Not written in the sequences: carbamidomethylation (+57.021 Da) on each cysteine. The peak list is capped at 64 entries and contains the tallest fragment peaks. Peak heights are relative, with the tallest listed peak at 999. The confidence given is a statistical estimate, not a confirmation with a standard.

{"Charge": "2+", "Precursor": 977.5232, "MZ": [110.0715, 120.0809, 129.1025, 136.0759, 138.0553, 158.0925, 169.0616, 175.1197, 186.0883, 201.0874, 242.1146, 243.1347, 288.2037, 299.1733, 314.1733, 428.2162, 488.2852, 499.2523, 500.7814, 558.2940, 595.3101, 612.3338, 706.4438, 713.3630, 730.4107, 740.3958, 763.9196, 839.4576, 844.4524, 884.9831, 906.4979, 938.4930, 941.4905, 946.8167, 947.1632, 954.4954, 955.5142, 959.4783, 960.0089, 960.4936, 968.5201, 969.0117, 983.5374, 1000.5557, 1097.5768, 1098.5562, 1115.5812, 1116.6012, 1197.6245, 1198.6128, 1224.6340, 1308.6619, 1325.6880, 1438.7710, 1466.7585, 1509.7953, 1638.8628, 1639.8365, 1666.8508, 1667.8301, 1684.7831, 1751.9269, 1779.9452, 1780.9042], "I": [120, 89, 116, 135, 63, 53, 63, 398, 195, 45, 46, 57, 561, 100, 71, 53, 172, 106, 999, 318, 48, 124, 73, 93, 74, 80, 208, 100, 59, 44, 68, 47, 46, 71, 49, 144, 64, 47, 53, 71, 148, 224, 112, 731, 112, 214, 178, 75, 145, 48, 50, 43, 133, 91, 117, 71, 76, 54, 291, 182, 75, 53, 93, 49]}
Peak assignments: y(1) +R at 175.1197, y(2) +L at 288.2037, y(4) +AE at 488.2852, y(6) +LE at 730.4107, y(9) +GGR at 1000.5557, y(9)^2+ at 500.7814, y(10) +D at 1115.5812, y(10)^2+ at 558.2940, y(14)^2+ at 763.9196, y(16)^2+ +LE at 884.9831, b(2) +GQ at 186.0883, b(3) +L at 299.1733, b(4) +E at 428.2162, b(5) +A at 499.2523, b(6) +L at 612.3338, b(7) +Q at 740.3958, b(8) +V at 839.4576, b(9) +D at 954.4954, b(12) +GGR at 1224.6340, b(14) +LE at 1466.7585, b(16) +AE at 1666.8508, b(17) +L at 1779.9452, y(9)-NH3 at 983.5374, y(10)-H2O at 1097.5768, y(10)-NH3 at 1098.5562, y(11)-NH3 at 1197.6245, y(12)-NH3 at 1325.6880, y(13)-NH3 at 1438.7710, y(14)-NH3 at 1509.7953, y(15)-NH3 at 1638.8628, y(16)-NH3 at 1751.9269, b(2)-NH3 at 169.0616, b(6)-NH3 at 595.3101, a(2) at 158.0925, parent-H2O^2+ at 968.5201, parent-NH3^2+ at 969.0117, EA internal at 201.0874, LE internal at 243.1347, LEA internal at 314.1733
Interpretation: GQLEALQVDGGRLEAELR
Posterior probability: 99%
Chemical formula: C82H140N26O29
Theoretical neutral mass: 1953.0280 Da
Precursor error: +2.0 ppm
Share of listed intensity explained: 79%
Bonds covered: 12 of 17
Species: Homo sapiens
Measured neutral mass: 1953.032 Da

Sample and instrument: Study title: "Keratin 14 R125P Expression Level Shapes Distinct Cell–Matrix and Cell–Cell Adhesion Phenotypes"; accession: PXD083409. Sample source (organism): Homo sapiens. Experimental condition: material: integrin adhesion complexes from keratinocytes; time: 72 h culture; extract: DTBP-crosslinked integrin adhesion complex isolation, in-gel trypsin digestion. Digestion: trypsin. For these measurements the instrument was Q Exactive HF.